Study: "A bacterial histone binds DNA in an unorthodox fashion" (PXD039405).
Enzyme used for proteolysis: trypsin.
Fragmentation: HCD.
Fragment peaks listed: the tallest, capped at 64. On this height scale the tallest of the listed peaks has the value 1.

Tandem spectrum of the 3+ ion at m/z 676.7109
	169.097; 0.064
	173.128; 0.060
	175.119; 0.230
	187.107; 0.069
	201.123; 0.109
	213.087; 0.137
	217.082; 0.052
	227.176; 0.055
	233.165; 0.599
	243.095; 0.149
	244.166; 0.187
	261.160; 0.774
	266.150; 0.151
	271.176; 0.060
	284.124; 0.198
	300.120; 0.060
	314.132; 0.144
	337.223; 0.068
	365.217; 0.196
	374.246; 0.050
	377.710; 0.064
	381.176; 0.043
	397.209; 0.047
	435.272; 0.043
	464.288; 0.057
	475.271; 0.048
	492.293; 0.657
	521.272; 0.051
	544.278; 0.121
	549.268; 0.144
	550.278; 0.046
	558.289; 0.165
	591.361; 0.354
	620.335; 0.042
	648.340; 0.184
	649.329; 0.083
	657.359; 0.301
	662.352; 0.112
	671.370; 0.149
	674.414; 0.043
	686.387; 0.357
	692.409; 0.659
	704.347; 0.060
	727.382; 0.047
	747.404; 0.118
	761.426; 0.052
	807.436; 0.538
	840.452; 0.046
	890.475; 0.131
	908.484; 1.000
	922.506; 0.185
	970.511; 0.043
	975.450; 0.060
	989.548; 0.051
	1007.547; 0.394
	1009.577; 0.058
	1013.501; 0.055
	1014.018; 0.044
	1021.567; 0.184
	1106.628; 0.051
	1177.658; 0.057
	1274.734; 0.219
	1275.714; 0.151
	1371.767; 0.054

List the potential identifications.
1. IFLPDAPPAVVTDTVGFIR, probability 99%

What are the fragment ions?
int(AP) 169.097, int(VT-CO) 173.128, y1 175.119, int(VT) 201.123, int(PD) 213.087, int(TD) 217.082, a2 233.165, b2 261.160, int(APP) 266.150, y2-NH3 271.176, int(PDA) 284.124, int(PPAV) 365.217, b3 374.246, int(PDAP) 381.176, int(LPDA) 397.209, y3 435.272, int(PPAVV) 464.288, y4-NH3 475.271, y4 492.293, int(PDAPPA) 549.268, y5 591.361, b6 657.359, y13²⁺ 686.387, y6 692.409, y7 807.436, y8-H2O 890.475, y8 908.484, b9 922.506, y9-H2O 989.548, y9 1007.547, b10 1021.567, y10 1106.628, y11 1177.658, y13 1371.767

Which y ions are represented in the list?
y1, y3, y4, y5, y6, y7, y8, y9, y10, y11 and y13.

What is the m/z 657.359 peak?
At m/z 657.359: b6, corresponding to the first 6 residues (IFLPDA), charge 1+.